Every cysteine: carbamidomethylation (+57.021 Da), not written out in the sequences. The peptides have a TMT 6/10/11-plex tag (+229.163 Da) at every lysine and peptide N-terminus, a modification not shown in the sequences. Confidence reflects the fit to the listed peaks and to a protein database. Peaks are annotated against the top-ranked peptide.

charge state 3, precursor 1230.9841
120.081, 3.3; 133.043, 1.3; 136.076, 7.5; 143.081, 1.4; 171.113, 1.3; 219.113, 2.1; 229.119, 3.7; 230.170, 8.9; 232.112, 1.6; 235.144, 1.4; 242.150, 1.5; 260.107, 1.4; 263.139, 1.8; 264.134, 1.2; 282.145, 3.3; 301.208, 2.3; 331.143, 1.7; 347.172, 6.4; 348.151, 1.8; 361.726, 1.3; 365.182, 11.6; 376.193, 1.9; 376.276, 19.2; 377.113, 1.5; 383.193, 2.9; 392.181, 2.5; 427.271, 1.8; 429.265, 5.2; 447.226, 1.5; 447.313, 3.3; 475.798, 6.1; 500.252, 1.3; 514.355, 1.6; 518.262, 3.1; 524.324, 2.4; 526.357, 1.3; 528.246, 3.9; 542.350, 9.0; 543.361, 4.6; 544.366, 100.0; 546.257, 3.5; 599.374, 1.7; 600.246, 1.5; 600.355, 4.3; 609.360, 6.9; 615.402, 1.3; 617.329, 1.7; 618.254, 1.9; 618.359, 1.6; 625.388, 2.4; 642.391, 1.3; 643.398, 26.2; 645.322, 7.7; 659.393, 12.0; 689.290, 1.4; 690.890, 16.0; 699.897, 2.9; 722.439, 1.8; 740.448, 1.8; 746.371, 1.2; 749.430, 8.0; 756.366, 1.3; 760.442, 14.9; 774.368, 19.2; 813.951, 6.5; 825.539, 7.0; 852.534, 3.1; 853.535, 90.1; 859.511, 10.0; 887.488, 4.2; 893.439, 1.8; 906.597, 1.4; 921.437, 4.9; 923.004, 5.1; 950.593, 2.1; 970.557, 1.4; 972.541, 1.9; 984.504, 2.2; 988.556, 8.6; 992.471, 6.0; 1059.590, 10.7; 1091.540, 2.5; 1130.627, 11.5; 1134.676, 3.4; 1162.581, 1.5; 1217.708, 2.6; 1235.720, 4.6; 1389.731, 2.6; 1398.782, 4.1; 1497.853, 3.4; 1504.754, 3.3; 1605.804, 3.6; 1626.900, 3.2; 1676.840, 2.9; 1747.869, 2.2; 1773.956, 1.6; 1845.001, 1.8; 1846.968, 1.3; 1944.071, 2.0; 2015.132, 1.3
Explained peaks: y1 = 376.276 | y2 = 447.313 | y3 = 544.366 | y4 = 659.393 | y5 = 760.442 | y6 = 859.511 | y7 = 988.556 | y8 = 1059.590 | y9 = 1130.627 | y11 = 1389.731 | y12 = 1504.754 | y13 = 1605.804 | y14 = 1676.840 | y15 = 1747.869 | b1 = 301.208 | b2 = 429.265 | b3 = 542.350 | b4 = 643.398 | b5 = 740.448 | b6 = 853.535 | b7 = 950.593 | b9 = 1134.676 | b10 = 1235.720 | b11 = 1398.782 | b12 = 1497.853 | b13 = 1626.900 | b14 = 1773.956 | b15 = 1845.001 | b16 = 1944.071 | y3-H2O = 526.357 | b4-H2O = 625.388 | b5-H2O = 722.439 | b10-H2O = 1217.708 | a3 = 514.355 | a4 = 615.402 | a6 = 825.539 | int(AA) = 143.081 | int(AV) = 171.113 | int(FA) = 219.113 | int(VE) = 229.119 | int(CV-CO) = 232.112 | int(YV-CO) = 235.144 | int(QL) = 242.150 | int(CV) = 260.107 | int(YV) = 263.139 | int(PPS-H2O) = 264.134 | int(PPS) = 282.145 | int(CVA) = 331.143 | int(TDC) = 377.113 | int(PPST) = 383.193 | int(YVE) = 392.181 | int(VEFA) = 447.226 | int(PPSTY) = 546.257 | int(PPSTYV) = 645.322 | imm F = 120.081 | imm C(cam) = 133.043 | imm Y = 136.076 | tag ion = 230.170
Shortlist:
#1 AQLTPLPPSTYVEFAVAATDCVAAEVTDPAK 99%
Elemental formula: C160[13C]8H266N36[15N]2O52S | Precursor mass error: +1.0 ppm | Matched intensity: 73% | Bond coverage: 28 of 30 | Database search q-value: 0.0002 | Organism: Canis lupus | Order taken from the database: P8-S9, C21-V22

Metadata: Taxonomy: Canis lupus. Recorded for this sample: material: serum. Peptides were produced with trypsin as the protease. Spectra were acquired on Q Exactive.